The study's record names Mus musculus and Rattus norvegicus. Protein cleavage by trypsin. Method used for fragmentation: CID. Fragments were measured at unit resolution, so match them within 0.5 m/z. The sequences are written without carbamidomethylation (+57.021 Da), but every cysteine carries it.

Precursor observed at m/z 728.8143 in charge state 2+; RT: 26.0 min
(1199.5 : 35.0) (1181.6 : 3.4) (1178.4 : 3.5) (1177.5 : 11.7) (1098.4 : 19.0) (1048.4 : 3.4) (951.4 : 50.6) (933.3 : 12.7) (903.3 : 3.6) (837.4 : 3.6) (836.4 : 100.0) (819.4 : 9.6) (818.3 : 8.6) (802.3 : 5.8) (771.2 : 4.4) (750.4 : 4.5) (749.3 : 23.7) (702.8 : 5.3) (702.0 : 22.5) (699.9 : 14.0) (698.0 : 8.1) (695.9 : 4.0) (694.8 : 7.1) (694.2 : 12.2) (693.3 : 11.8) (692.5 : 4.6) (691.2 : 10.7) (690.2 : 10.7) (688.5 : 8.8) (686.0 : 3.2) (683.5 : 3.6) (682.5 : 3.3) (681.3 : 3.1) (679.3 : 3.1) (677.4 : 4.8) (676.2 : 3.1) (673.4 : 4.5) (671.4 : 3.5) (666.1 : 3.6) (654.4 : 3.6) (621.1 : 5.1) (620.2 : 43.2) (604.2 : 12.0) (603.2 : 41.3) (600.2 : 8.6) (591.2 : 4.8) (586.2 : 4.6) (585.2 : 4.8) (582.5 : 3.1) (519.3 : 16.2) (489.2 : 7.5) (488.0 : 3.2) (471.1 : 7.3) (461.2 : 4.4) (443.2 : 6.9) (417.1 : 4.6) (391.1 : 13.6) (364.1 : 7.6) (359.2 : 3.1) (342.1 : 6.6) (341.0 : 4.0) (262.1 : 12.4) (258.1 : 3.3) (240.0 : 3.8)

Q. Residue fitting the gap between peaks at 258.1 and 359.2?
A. Observed 101.1, residue mass 101.0, matched to threonine (T).

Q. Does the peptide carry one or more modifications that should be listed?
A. No, there is none to report.

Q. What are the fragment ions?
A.
y2 +SR	262.1
y3 +E	391.1
y4 +Q	519.3
y5 +T	620.2
y6 +E	749.3
y7 +S	836.4
y8 +D	951.4
y9 +F	1098.4
y10 +T	1199.5
y10++	600.2
b2 +QE	258.1
b3 +T	359.2
y7-H2O	818.3
y8-H2O	933.3
y10-H2O	1181.6
b3-NH3	342.1
b4-NH3	489.2
b5-H2O	603.2
b6-H2O	690.2
b9-H2O	1048.4
b10-H2O	1177.5
y7-NH3 or b7-H2O	819.4
y6 13C	750.4

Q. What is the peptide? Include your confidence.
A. QETFDSETQESR
Estimated probability: 99%

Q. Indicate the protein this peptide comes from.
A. Voltage-dependent L-type calcium channel subunit beta-2 (Cacnb2, Q8CC27, Mus musculus), residues 547 to 558 (shared; other genes: 1).

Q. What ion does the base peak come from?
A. m/z 836.4 represents y7, namely the last 7 residues (SETQESR), charge 1+.